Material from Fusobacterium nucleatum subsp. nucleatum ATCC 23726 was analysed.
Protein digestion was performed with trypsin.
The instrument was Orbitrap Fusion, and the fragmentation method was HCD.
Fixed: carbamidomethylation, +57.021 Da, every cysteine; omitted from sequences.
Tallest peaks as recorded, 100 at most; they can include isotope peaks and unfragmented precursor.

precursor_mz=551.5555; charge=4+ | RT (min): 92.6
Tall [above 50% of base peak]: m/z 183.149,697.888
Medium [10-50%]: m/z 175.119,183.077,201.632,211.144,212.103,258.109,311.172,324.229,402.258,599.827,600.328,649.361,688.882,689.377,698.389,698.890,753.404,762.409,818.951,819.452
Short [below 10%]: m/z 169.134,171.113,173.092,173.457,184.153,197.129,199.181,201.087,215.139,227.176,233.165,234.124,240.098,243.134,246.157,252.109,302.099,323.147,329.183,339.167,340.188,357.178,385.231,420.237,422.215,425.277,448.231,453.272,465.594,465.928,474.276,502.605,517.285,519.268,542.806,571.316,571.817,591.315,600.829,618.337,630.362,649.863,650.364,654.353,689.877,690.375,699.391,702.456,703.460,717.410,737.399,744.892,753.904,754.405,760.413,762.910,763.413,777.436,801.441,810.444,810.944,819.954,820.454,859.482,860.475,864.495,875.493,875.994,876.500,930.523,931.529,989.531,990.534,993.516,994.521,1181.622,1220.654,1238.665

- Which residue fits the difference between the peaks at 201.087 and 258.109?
  The step is 57.022; glycine (G) has residue mass 57.021 and matches it.

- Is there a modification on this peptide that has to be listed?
  No, there is none to report.

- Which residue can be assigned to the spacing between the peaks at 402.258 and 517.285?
  Measured gap 115.027 versus residue mass 115.027: a match to aspartate (D).

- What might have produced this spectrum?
  EAGVPILEPVGGHAVFLDARR (high)

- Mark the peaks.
  169.134 [int VP-CO]; 171.113 [int AV]; 173.092 [a2]; 175.119 [y1]; 183.077 [b2-H2O]; 183.149 [int PI-CO]; 184.153 [int PI-CO 13C]; 197.129 [int VP]; 199.181 [int IL-CO]; 201.087 [b2]; 201.632 [y3²⁺]; 211.144 [int PI]; 215.139 [int LE-CO]; 227.176 [int IL]; 240.098 [b3-H2O]; 243.134 [int LE]; 252.109 [int GGH]; 258.109 [b3]; 311.172 [int PVGG]; 323.147 [int GGHA]; 324.229 [int PIL]; 329.183 [a4]; 339.167 [b4-H2O]; 340.188 [int LEP]; 357.178 [b4]; 385.231 [y3-NH3]; 402.258 [y3]; 448.231 [int PVGGH]; 453.272 [int PILE]; 465.594 [y13³⁺]; 465.928 [y13³⁺ 13C]; 474.276 [y8²⁺]; 517.285 [y4]; 519.268 [int PVGGHA]; 542.806 [y9²⁺]; 571.316 [y10²⁺]; 571.817 [y10²⁺ 13C]; 591.315 [y11-NH3²⁺]; 599.827 [y11²⁺]; 600.328 [y11²⁺ 13C]; 600.829 [y11²⁺ 13C2]; 649.361 [y12²⁺]; 649.863 [y12²⁺ 13C]; 650.364 [y12²⁺ 13C2]; 688.882 [y13-H2O²⁺]; 689.377 [y13-NH3²⁺]; 689.877 [y13-NH3²⁺ 13C]; 690.375 [y13-NH3²⁺ 13C2]; 697.888 [y13²⁺]; 698.389 [y13²⁺ 13C]; 698.890 [y13²⁺ 13C2]; 699.391 [y13²⁺ 13C3]; 753.404 [y14-H2O²⁺]; 753.904 [y14-H2O²⁺ 13C]; 754.405 [y14-H2O²⁺ 13C2]; 760.413 [y6-NH3]; 762.409 [y14²⁺]; 762.910 [y14²⁺ 13C]; 763.413 [y14²⁺ 13C2]; 777.436 [y6]; 810.444 [y15-NH3²⁺]; 810.944 [y15-NH3²⁺ 13C]; 818.951 [y15²⁺]; 819.452 [y15²⁺ 13C]; 819.954 [y15²⁺ 13C2]; 820.454 [y15²⁺ 13C3]; 859.482 [y7-NH3]; 875.493 [y16²⁺]; 875.994 [y16²⁺ 13C]; 876.500 [y16²⁺ 13C2]; 930.523 [y8-NH3]; 931.529 [y8-NH3 13C]; 1181.622 [y11-NH3]; 1238.665 [b13-H2O]